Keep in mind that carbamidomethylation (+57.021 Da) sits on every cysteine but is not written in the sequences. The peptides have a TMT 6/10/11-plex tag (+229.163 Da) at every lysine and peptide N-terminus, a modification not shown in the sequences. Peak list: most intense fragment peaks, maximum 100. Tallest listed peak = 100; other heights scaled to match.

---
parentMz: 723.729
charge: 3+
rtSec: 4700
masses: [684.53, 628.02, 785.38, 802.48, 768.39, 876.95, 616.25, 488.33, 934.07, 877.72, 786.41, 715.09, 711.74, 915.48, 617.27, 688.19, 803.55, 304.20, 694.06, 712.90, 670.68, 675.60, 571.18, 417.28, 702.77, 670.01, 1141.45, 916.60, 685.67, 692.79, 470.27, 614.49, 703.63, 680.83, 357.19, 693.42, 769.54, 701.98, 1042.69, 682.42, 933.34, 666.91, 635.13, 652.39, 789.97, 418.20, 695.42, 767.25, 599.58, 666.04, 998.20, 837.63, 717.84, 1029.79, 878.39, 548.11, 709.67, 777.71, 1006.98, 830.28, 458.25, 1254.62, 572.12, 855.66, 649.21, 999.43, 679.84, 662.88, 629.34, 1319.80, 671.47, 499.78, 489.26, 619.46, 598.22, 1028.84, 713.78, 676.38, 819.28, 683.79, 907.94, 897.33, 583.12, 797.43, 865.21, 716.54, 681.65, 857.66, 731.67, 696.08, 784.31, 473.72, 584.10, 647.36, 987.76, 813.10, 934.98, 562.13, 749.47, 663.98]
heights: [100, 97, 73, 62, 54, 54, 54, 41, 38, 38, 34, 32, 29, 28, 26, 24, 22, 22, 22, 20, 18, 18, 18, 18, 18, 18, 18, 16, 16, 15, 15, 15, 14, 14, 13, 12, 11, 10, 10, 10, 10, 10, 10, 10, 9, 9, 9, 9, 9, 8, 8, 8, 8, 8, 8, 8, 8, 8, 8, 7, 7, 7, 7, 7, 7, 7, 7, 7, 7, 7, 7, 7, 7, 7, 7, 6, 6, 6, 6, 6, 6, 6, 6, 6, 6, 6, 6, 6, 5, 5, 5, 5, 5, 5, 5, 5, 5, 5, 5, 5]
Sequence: ALNAADPGSDLLSVQALQ(deam)R [0.95]
Modified residues: deamidation on Q18
Formula: C90[13C]4H158N25[15N]O32
Monoisotopic mass: 2168.1640 Da
Intensity explained: 51%
Source protein: Spectrin alpha chain, erythrocytic 1 (Spta1, P08032)
Residues: 1203-1221
Neutral mass: 2168.165 Da
Order taken from the database: A1-L2, N3-A4, A5-D6, P7-D10, S13-Q15
Marked peaks: b(12) 2+ = 684.53 | b(11) 2+ = 628.02 | b(6) = 785.38 | y(7) = 802.48 | b(14)-H2O 2+ or b(6)-NH3 = 768.39 | b(16) 2+ = 876.95 | y(5) or y(11) 2+ = 616.25 | y(4) = 488.33 | b(6) iso1 = 786.41 | y(8) = 915.48 | y(7) iso1 = 803.55 | y(2) = 304.20 | b(12)-H2O 2+ = 675.60 | b(10) 2+ = 571.18 | y(3) = 417.28 | b(10) = 1141.45 | y(8) iso1 = 916.60 | y(13) 2+ = 692.79 | y(4)-H2O or b(8) 2+ = 470.27 | b(5)-H2O = 652.39 | b(4) = 599.58 | b(18) 2+ = 998.20 | y(17) 2+ = 878.39 | b(11) = 1254.62 | y(4) iso1 = 489.26

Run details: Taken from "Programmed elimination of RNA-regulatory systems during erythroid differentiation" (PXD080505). The study covers Homo sapiens and Mus musculus. Experimental condition: material: sorted blood reticulocytes; method: TMT multiplexed, SPS-MS3 with FAIMS; fraction: BPRP fraction 05. enzyme=trypsin. Dissociation method: CID. Fragments were measured at unit resolution, so match them within 0.5 m/z.